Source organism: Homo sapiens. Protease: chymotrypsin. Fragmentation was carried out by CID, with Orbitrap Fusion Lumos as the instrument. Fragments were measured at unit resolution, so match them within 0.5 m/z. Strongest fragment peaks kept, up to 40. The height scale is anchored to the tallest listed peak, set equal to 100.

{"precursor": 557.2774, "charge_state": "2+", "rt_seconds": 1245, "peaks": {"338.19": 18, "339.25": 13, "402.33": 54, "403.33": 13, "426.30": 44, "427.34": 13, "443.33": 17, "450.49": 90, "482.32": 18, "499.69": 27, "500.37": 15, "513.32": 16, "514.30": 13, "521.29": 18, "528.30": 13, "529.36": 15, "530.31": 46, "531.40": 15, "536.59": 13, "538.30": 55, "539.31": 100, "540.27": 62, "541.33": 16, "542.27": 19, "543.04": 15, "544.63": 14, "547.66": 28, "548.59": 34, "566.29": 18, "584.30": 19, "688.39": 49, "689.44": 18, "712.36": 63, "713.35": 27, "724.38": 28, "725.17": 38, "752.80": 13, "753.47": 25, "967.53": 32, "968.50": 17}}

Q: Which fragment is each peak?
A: 402.33 = y4 | 530.31 = y5 +Q | 688.39 = y7 +SA | 426.30 = b4 | 584.30 = b6 +SA | 712.36 = b7 +Q | 967.53 = b10 +AAI | 566.29 = b6-H2O | 513.32 = b5 or y5-NH3 | 548.59 = p-H2O++ | 403.33 = y4 isotope | 427.34 = b4 isotope | 531.40 = y5 isotope | 689.44 = y7 isotope | 713.35 = b7 isotope | 968.50 = b10 isotope

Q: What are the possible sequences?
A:
- DNPVSAQAAIQ (prob. 0.99)

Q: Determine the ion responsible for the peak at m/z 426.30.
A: The ion at m/z 426.30 is b4, corresponding to the first 4 residues (DNPV), charge 1+.

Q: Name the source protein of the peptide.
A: CUGBP Elav-like family member 1 (CELF1, Q92879), residues 450 to 460; it is shared, with other genes numbering 1.